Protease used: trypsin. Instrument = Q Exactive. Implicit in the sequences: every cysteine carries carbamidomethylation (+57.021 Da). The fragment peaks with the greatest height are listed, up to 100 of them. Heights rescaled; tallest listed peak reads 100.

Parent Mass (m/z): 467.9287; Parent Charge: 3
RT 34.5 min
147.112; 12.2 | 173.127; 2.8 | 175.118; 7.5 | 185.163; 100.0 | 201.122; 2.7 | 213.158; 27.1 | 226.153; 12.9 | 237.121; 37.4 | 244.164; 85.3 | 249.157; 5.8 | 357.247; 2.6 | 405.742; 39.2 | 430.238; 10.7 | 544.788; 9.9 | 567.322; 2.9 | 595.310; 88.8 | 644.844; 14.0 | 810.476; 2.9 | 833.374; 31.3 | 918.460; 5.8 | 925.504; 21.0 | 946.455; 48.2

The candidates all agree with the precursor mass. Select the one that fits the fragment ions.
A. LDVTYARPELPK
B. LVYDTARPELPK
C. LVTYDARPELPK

Candidate C: LVTYDARPELPK. Matched b and y ions: 6 for A, 8 for B and 10 for C.

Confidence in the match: 0.99
What each peak is:
147.112 y_1+
173.127 int(VT-CO)
185.163 a_2+
201.122 int(VT)
213.158 b_2+
226.153 y_2-H2O+
244.164 y_2+
357.247 y_3+
405.742 y_7++
544.788 y_9++
595.310 y_10++
644.844 y_11++
810.476 y_7+
925.504 y_8+